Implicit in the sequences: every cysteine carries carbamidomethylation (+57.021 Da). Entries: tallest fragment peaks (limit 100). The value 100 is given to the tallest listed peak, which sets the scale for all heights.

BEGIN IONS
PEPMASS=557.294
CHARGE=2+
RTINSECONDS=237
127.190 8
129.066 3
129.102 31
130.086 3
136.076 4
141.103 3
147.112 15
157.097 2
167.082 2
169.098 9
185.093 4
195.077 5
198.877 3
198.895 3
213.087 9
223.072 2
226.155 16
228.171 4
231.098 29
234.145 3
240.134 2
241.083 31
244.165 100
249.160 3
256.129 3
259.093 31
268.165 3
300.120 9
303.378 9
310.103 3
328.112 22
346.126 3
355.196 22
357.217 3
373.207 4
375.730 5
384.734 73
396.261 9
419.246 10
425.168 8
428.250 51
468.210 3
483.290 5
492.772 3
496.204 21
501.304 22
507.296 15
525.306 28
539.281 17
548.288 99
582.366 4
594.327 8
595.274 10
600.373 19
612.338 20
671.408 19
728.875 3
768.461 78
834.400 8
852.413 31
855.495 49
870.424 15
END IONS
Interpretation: EESPAVKEPK [99%]
Mods: none
Elemental formula: C48H80N12O18
Share of listed intensity explained: 86%
Cleavages seen: 9 of 9
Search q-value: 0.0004
Neutral mass: 1112.573 Da
Fragment assignments:
y1: 147.112
y2: 244.165
y3: 373.207
y4: 501.304
y5: 600.373
y6: 671.408
y7: 768.461
y7++: 384.734
y8: 855.495
y8++: 428.250
y9++: 492.772
b2: 259.093
b3: 346.126
b8: 870.424
y1-H2O: 129.102
y1-NH3: 130.086
y2-H2O: 226.155
y3-H2O: 355.196
y4-H2O: 483.290
y5-H2O: 582.366
y7-H2O++: 375.730
y8-H2O++: 419.246
b2-H2O: 241.083
b3-H2O: 328.112
b4-H2O: 425.168
b5-H2O: 496.204
b6-H2O: 595.274
b8-H2O: 852.413
a2: 231.098
precursor-H2O++: 548.288
int PA-CO: 141.103
int SP-CO: 157.097
int SP-H2O: 167.082
int PA: 169.098
int SP: 185.093
int VK: 228.171
int SPA: 256.129
int PAV: 268.165
int PAVK: 396.261
int PAVKE: 525.306

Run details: Digestion: trypsin. Tandem mass spectra were obtained by HCD.